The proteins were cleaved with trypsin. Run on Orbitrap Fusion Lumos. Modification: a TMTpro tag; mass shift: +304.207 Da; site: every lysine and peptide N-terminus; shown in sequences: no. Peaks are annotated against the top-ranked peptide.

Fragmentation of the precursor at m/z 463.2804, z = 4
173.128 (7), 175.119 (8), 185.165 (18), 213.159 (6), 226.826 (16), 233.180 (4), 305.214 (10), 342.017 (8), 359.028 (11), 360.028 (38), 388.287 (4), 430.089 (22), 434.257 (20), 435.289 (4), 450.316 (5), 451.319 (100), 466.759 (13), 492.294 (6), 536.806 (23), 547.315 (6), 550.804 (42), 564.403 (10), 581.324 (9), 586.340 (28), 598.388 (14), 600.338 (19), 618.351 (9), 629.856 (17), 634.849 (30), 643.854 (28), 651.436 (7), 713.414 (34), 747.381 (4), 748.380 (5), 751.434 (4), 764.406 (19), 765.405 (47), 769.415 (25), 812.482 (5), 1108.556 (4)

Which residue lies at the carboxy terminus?
K = lysine.

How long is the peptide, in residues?
11 residues.

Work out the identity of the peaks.
| m/z | ion |
|---|---|
| 451.319 | y1 |
| 564.403 | y2 |
| 651.436 | y3 |
| 434.257 | b1 |
| 466.759 | b5(2+) |
| 550.804 | b7(2+) |
| 600.338 | b8(2+) |
| 643.854 | b9(2+) |
| 634.849 | b9-18(2+) |
| 305.214 | tag ion |

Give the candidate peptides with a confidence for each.
EVENRPAVSLK
Match confidence: very strong

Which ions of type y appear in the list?
y1, y2 and y3.

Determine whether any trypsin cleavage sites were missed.
No, none.

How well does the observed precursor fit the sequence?
By calculation the m/z is 463.2802, which means an error of +0.4 ppm.

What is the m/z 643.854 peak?
The ion b9(2+) gives the peak at m/z 643.854; it corresponds to the first 9 residues (EVENRPAVS), charge 2+.